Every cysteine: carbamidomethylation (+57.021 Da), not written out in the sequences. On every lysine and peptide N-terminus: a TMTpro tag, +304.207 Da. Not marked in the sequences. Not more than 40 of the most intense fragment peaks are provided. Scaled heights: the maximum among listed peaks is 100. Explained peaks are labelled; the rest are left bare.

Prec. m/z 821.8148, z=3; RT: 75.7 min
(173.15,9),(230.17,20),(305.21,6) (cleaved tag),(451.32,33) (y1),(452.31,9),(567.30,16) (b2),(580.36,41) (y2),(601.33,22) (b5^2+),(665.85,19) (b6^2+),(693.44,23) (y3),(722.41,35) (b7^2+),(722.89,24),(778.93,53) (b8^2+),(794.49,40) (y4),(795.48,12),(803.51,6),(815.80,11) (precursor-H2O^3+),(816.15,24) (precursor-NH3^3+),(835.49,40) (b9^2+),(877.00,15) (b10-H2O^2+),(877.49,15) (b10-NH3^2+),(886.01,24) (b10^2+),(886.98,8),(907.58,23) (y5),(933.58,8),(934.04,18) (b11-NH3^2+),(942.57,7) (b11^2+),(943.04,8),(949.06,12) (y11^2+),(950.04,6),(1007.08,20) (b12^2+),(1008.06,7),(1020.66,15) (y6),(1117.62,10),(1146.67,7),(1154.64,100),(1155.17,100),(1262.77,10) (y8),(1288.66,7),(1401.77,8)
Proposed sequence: FDSKDEILLTLEK
Assignment confidence: confident, 99%
Molecular formula: C94[13C]21H190N18[15N]6O33
Calculated mass: 2462.4454 Da
Mass error: -9.3 ppm
Measured neutral mass: 2462.423 Da
Residues whose order the peaks leave open: F1-D2, S3-D5

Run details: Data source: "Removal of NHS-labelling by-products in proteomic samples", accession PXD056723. Organisms in this study: Homo sapiens and Bos taurus. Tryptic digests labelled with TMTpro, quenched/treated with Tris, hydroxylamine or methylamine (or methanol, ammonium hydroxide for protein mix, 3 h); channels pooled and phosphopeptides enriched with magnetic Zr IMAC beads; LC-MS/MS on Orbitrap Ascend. Enzymatic digestion was performed using trypsin. These are HCD spectra acquired on Orbitrap Ascend.